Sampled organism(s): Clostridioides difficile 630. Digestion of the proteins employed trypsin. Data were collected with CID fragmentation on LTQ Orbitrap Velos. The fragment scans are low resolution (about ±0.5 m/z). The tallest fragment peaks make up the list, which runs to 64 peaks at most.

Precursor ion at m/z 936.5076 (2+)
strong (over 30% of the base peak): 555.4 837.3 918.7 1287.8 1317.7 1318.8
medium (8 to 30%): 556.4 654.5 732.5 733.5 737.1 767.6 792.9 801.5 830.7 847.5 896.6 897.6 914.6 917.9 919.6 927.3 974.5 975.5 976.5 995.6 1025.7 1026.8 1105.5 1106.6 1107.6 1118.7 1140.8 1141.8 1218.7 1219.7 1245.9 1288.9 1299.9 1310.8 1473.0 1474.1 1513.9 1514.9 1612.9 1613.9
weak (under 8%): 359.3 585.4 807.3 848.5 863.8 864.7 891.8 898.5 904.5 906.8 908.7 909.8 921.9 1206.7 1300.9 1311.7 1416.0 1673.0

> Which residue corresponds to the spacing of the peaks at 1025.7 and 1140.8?
The separation is 115.1, consistent with aspartate (D) at residue mass 115.0.

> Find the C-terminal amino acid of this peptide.
Lysine (K).

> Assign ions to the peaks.
359.3: y3; 555.4: y5; 556.4: y5 iso1; 585.4: b6; 654.5: y6; 732.5: b7; 737.1: y13++; 767.6: y7; 801.5: y14++; 837.3: y15++; 847.5: b8; 848.5: b8 iso1; 863.8: b16++; 896.6: y8; 897.6: y8 iso1; 976.5: b9; 1025.7: y9; 1026.8: y9 iso1; 1105.5: b10; 1140.8: y10; 1141.8: y10 iso1; 1218.7: b11; 1219.7: b11 iso1; 1287.8: y11; 1288.9: y11 iso1; 1317.7: b12; 1318.8: b12 iso1; 1416.0: y12; 1473.0: y13; 1474.1: y13 iso1; 1513.9: b14; 1514.9: b14 iso1; 1612.9: b15; 1613.9: b15 iso1; 1673.0: y15

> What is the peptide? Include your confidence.
AQAEGKFDEEIVPVVIK
Reliability: very high
Could also be: none found

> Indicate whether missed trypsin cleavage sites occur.
Count: 1. Location: after K6.

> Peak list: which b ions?
b6, b7, b8, b9, b10, b11, b12, b14, b15 and b16.